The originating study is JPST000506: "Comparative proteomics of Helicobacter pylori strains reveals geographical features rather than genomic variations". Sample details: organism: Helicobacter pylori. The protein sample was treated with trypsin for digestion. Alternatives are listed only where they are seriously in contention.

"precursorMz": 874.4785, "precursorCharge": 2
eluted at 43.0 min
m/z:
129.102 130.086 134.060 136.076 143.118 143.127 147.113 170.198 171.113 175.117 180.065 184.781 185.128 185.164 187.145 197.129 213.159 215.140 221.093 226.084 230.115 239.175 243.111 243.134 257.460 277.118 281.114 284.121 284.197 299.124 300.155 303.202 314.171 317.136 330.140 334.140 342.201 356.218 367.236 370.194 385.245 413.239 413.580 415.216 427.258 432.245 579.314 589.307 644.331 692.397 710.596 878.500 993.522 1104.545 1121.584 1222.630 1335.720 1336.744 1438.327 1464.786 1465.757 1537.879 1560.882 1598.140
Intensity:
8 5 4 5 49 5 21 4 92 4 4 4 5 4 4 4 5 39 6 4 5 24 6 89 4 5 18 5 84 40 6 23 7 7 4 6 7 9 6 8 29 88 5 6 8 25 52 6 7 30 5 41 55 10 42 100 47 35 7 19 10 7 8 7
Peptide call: AVLEITQDSVIFEGVK (confident, 99%)
Chemical formula: C79H130N18O26
Precursor error: +1.2 ppm
Intensity explained: 78%
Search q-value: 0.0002
From protein: GMP synthase [glutamine-hydrolyzing] (guaA, A0A2A6SDK2)
Location: 103-118
Species: Helicobacter pylori
Residues whose order the peaks leave open: A1-V2, S9-V10, G14-V15
Ions assigned: y11 at 1222.630 | b2 at 171.113 | internal LE at 243.134 | b4 at 413.239 | b3 at 284.197 | y9 at 993.522 | y5 at 579.314 | a2 at 143.118 | y12 at 1335.720 | y10 at 1121.584 | y8 at 878.500 | internal IT at 215.140 | y12 isotope at 1336.744 | y6 at 692.397 | a4 at 385.245 | y4 at 432.245 | y3 at 303.202 | y1 at 147.113 | internal LEI at 356.218 | y1-H2O at 129.102 | internal VLE at 342.201 | internal FEG at 334.140 | y4-NH3 at 415.216 | internal VL at 213.159 | internal FE at 277.118 | y1-NH3 at 130.086 | internal TQ at 230.115 | internal IT-CO at 187.145 | internal VL-CO at 185.164 | internal IT-H2O at 197.129